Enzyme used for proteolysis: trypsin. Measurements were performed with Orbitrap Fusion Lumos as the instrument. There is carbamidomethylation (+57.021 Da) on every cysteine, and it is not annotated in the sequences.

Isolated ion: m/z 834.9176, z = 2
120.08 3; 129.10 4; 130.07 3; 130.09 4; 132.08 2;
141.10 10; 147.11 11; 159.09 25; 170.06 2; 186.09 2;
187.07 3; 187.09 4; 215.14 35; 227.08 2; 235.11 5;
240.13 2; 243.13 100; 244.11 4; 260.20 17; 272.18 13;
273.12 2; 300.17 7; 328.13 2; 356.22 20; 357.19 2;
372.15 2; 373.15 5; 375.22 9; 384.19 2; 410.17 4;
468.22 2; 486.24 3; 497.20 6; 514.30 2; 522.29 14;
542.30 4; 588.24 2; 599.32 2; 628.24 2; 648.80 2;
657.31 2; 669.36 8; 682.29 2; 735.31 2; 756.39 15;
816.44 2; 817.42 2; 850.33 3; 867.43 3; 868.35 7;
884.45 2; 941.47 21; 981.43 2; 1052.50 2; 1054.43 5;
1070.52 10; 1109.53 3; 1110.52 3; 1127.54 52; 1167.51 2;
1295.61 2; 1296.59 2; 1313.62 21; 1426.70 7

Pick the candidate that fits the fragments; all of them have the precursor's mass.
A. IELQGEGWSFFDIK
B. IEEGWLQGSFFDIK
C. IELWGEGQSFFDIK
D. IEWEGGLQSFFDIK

C (IELWGEGQSFFDIK). Matched b and y ions: 11 for A, 9 for B, 17 for C and 9 for D.

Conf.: 99%
Peaks accounted for: 120.08 [imm F]; 129.10 [y1-H2O]; 130.09 [y1-NH3]; 147.11 [y1]; 159.09 [imm W]; 186.09 [internal-GQ]; 187.07 [internal-GE]; 215.14 [a2]; 235.11 [internal-SF]; 243.13 [b2]; 244.11 [internal-WG]; 260.20 [y2]; 272.18 [internal-LW-CO]; 273.12 [internal-GQS]; 300.17 [internal-LW]; 356.22 [b3]; 357.19 [internal-LWG]; 372.15 [internal-GEGQ]; 373.15 [internal-WGE]; 375.22 [y3]; 410.17 [internal-FFD]; 486.24 [internal-ELWG]; 497.20 [internal-SFFD]; 514.30 [a4]; 522.29 [y4]; 542.30 [b4]; 599.32 [b5]; 648.80 [y11-NH3^2]; 657.31 [y11^2]; 669.36 [y5]; 756.39 [y6]; 867.43 [y7-NH3]; 884.45 [y7]; 941.47 [y8]; 1052.50 [y9-H2O]; 1070.52 [y9]; 1109.53 [y10-H2O]; 1110.52 [y10-NH3]; 1127.54 [y10]; 1295.61 [y11-H2O]; 1296.59 [y11-NH3]; 1313.62 [y11]; 1426.70 [y12]